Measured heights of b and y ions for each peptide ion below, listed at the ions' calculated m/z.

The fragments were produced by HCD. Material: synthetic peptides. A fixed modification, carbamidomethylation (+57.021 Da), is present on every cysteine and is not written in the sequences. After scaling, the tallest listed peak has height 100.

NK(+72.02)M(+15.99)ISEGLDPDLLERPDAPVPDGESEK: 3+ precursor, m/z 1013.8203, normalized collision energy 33
-----
mz 147.113 intensity 13 = y1+
mz 276.155 intensity 3 = y2+
mz 315.166 intensity 100 = b2+
mz 363.187 intensity 13 = y3+
mz 462.202 intensity 52 = b3+
mz 549.251 intensity 38 = y5+
mz 575.286 intensity 11 = b4+
mz 761.331 intensity 72 = y7+
mz 876.444 intensity 14 = y16++
mz 957.452 intensity 9 = y9+
mz 982.484 intensity 99 = y18++
mz 1028.490 intensity 24 = y10+
mz 1039.997 intensity 11 = y19++
mz 1125.050 intensity 21 = y21++
mz 1189.572 intensity 7 = y22++
mz 1233.088 intensity 33 = y23++
mz 1240.569 intensity 9 = y12+
mz 1289.630 intensity 7 = y24++
mz 1363.147 intensity 5 = y25++
mz 1396.670 intensity 6 = y13+
mz 1638.797 intensity 7 = y15+
mz 1751.881 intensity 4 = y16+
mz 1963.961 intensity 4 = y18+
-----

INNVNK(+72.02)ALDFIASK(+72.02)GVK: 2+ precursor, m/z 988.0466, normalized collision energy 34
-----
mz 147.113 intensity 27 = y1+
mz 228.134 intensity 100 = b2+
mz 303.203 intensity 25 = y3+
mz 342.177 intensity 88 = b3+
mz 441.246 intensity 20 = b4+
mz 503.319 intensity 34 = y4+
mz 555.289 intensity 14 = b5+
mz 590.351 intensity 57 = y5+
mz 661.388 intensity 66 = y6+
mz 755.405 intensity 14 = b6+
mz 774.472 intensity 28 = y7+
mz 826.442 intensity 5 = b7+
mz 865.460 intensity 6 = b15++
mz 874.483 intensity 5 = y15++
mz 921.540 intensity 39 = y8+
mz 1036.567 intensity 67 = y9+
mz 1054.553 intensity 5 = b9+
mz 1149.651 intensity 73 = y10+
mz 1220.688 intensity 92 = y11+
mz 1385.742 intensity 9 = b12+
mz 1420.805 intensity 28 = y12+
mz 1534.848 intensity 47 = y13+
mz 1633.916 intensity 4 = y14+
-----

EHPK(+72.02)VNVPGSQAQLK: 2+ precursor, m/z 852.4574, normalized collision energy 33
-----
mz 147.113 intensity 12 = y1+
mz 260.197 intensity 10 = y2+
mz 267.109 intensity 41 = b2+
mz 364.162 intensity 3 = b3+
mz 366.206 intensity 9 = y7++
mz 388.255 intensity 5 = y3+
mz 459.293 intensity 7 = y4+
mz 564.278 intensity 7 = b4+
mz 587.351 intensity 2 = y5+
mz 663.346 intensity 4 = b5+
mz 674.383 intensity 4 = y6+
mz 719.407 intensity 29 = y13++
mz 731.405 intensity 3 = y7+
mz 777.389 intensity 5 = b6+
mz 787.936 intensity 2 = y14++
mz 828.457 intensity 100 = y8+
mz 876.457 intensity 17 = b7+
mz 927.526 intensity 11 = y9+
mz 1041.569 intensity 24 = y10+
mz 1117.564 intensity 1 = b10+
mz 1140.637 intensity 22 = y11+
mz 1316.659 intensity 3 = b12+
mz 1340.753 intensity 4 = y12+
mz 1437.806 intensity 28 = y13+
mz 1444.718 intensity 2 = b13+
-----

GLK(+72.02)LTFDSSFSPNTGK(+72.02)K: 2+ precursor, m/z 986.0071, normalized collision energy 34
-----
mz 147.113 intensity 5 = y1+
mz 171.113 intensity 9 = b2+
mz 347.229 intensity 8 = y2+
mz 371.229 intensity 100 = b3+
mz 404.250 intensity 14 = y3+
mz 484.313 intensity 6 = b4+
mz 505.298 intensity 17 = y4+
mz 585.361 intensity 4 = b5+
mz 619.341 intensity 6 = y5+
mz 716.394 intensity 86 = y6+
mz 732.429 intensity 1 = b6+
mz 803.426 intensity 38 = y7+
mz 950.494 intensity 15 = y8+
mz 1021.520 intensity 2 = b9+
mz 1037.526 intensity 19 = y9+
mz 1124.558 intensity 29 = y10+
mz 1239.585 intensity 32 = y11+
mz 1386.654 intensity 30 = y12+
mz 1487.701 intensity 41 = y13+
mz 1600.785 intensity 18 = y14+
-----

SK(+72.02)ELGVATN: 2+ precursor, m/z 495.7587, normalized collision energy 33
-----
mz 133.061 intensity 100 = y1+
mz 234.108 intensity 46 = y2+
mz 288.155 intensity 37 = b2+
mz 305.146 intensity 5 = y3+
mz 417.198 intensity 36 = b3+
mz 452.243 intensity 3 = y8++
mz 530.282 intensity 6 = b4+
mz 587.304 intensity 18 = b5+
mz 686.372 intensity 14 = b6+
mz 757.409 intensity 4 = b7+
-----

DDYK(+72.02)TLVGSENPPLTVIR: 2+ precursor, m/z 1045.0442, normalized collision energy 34
-----
mz 175.119 intensity 100 = y1+
mz 288.203 intensity 18 = y2+
mz 748.428 intensity 22 = y14++
mz 795.509 intensity 49 = y7+
mz 909.552 intensity 26 = y8+
mz 1125.626 intensity 13 = y10+
mz 1182.648 intensity 84 = y11+
mz 1281.716 intensity 49 = y12+
mz 1495.848 intensity 23 = y14+
-----

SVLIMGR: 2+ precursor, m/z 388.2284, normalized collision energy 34
-----
mz 175.119 intensity 28 = y1+
mz 187.108 intensity 35 = b2+
mz 232.140 intensity 9 = y2+
mz 300.192 intensity 5 = b3+
mz 363.181 intensity 48 = y3+
mz 476.265 intensity 56 = y4+
mz 589.349 intensity 100 = y5+
mz 688.417 intensity 1 = y6+
-----

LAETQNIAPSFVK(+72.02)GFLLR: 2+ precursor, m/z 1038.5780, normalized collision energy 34
-----
mz 175.119 intensity 12 = y1+
mz 185.128 intensity 12 = b2+
mz 288.203 intensity 9 = y2+
mz 314.171 intensity 8 = b3+
mz 401.287 intensity 3 = y3+
mz 415.219 intensity 4 = b4+
mz 543.277 intensity 3 = b5+
mz 548.355 intensity 1 = y4+
mz 605.377 intensity 8 = y5+
mz 657.320 intensity 9 = b6+
mz 770.404 intensity 3 = b7+
mz 805.493 intensity 9 = y6+
mz 841.441 intensity 1 = b8+
mz 904.561 intensity 4 = y7+
mz 1051.630 intensity 3 = y8+
mz 1138.662 intensity 4 = y9+
mz 1235.715 intensity 100 = y10+
mz 1306.752 intensity 88 = y11+
mz 1419.836 intensity 15 = y12+
mz 1533.879 intensity 17 = y13+
mz 1661.937 intensity 3 = y14+
-----

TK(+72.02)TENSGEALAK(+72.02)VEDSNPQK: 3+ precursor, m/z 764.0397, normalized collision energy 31
-----
mz 147.113 intensity 24 = y1+
mz 275.171 intensity 8 = y2+
mz 302.171 intensity 25 = b2+
mz 372.224 intensity 75 = y3+
mz 395.682 intensity 3 = b7++
mz 403.219 intensity 8 = b3+
mz 409.188 intensity 3 = y7++
mz 458.722 intensity 8 = y8++
mz 460.204 intensity 35 = b8++
mz 486.267 intensity 17 = y4+
mz 495.722 intensity 20 = b9++
mz 532.261 intensity 13 = b4+
mz 558.780 intensity 6 = y9++
mz 573.299 intensity 26 = y5+
mz 594.299 intensity 4 = y10++
mz 646.304 intensity 8 = b5+
mz 687.841 intensity 4 = b12++
mz 688.326 intensity 24 = y6+
mz 733.336 intensity 11 = b6+
mz 790.358 intensity 5 = b7+
mz 817.369 intensity 68 = y7+
mz 859.410 intensity 4 = b15++
mz 916.437 intensity 100 = y8+
mz 919.400 intensity 8 = b8+
mz 990.437 intensity 46 = b9+
mz 1103.521 intensity 5 = b10+
mz 1116.553 intensity 31 = y9+
mz 1174.559 intensity 46 = b11+
mz 1187.590 intensity 32 = y10+
mz 1300.674 intensity 5 = y11+
mz 1371.711 intensity 3 = y12+
mz 1374.675 intensity 5 = b12+
-----

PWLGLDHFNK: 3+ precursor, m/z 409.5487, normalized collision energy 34
-----
mz 147.113 intensity 100 = y1+
mz 261.156 intensity 47 = y2+
mz 284.139 intensity 77 = b2+
mz 408.224 intensity 62 = y3+
mz 410.211 intensity 68 = b7++
mz 415.711 intensity 35 = y7++
mz 545.283 intensity 40 = y4+
mz 660.310 intensity 31 = y5+
mz 830.416 intensity 78 = y7+
mz 943.500 intensity 19 = y8+
-----

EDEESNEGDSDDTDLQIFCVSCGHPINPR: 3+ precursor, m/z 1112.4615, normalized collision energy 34
-----
mz 175.119 intensity 17 = y1+
mz 245.077 intensity 28 = b2+
mz 272.172 intensity 41 = y2+
mz 374.119 intensity 12 = b3+
mz 386.215 intensity 15 = y3+
mz 503.162 intensity 5 = b4+
mz 519.251 intensity 11 = y9++
mz 596.352 intensity 100 = y5+
mz 722.335 intensity 8 = y12++
mz 733.410 intensity 11 = y6+
mz 790.432 intensity 16 = y7+
mz 842.906 intensity 8 = y14++
mz 899.448 intensity 8 = y15++
mz 950.463 intensity 11 = y8+
mz 1037.495 intensity 34 = y9+
mz 1136.563 intensity 10 = y10+
mz 1296.594 intensity 28 = y11+
mz 1443.662 intensity 37 = y12+
mz 1556.746 intensity 14 = y13+
-----